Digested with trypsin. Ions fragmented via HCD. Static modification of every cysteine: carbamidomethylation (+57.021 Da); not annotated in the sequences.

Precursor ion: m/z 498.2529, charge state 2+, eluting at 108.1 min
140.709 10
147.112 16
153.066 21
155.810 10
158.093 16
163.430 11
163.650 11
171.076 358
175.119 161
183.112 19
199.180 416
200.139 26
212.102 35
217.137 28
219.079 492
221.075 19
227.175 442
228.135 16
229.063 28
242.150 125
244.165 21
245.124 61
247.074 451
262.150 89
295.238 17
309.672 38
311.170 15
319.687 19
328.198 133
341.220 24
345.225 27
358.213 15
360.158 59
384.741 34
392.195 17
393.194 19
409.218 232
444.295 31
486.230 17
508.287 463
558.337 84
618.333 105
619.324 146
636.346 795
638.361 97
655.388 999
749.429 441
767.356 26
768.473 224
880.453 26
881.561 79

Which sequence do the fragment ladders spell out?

Taking the precursor at m/z 498.2529 with its charge of 2+, we get a neutral mass of 994.491 Da.

y ladder (C-terminus first), start = water + proton (19.018):
y1 175.119: +156.101 = R
y2 262.150: +87.031 = S
y3 409.218: +147.068 = F
y4 508.287: +99.069 = V
y5 636.346: +128.059 = Q
y6 749.429: +113.083 = L/I
Last y ion to whole peptide (MH+): 246.07 = a gap (could be D + M, in either order)

b-ion series, N-terminus onward, starting at 1.007 (a proton):
b2 247.074: +246.067 = a gap (could be D + M, in either order)
b3 360.158: +113.084 = L/I

From these steps alone: {246.067}LQVFSR. Read L as L or I.

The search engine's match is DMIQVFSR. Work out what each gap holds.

Gap 246.067 -> DM (246.067)
The whole peptide comes to 994.491 Da, against 994.491 measured.

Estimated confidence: high, 99%
Explained peaks:
y1 175.12
y2 262.15
y3 409.22
y4 508.29
y5 636.35
y6 749.43
b2 247.07
b3 360.16
y1-NH3 158.09
y2-NH3 245.12
y3-NH3 392.20
y5-H2O 618.33
y5-NH3 619.32
y5-H2O++ 309.67
b2-H2O 229.06
a2 219.08
internal QV-CO 200.14
internal QV 228.14
internal IQ 242.15
internal IQV 341.22
Probably mixed in: ILIPNVGLR, 2+, precursor 497.82. Ions: b2 227.18, y3 345.23, y4 444.30, y5 558.34, y6 655.39, y7 768.47, y8 881.56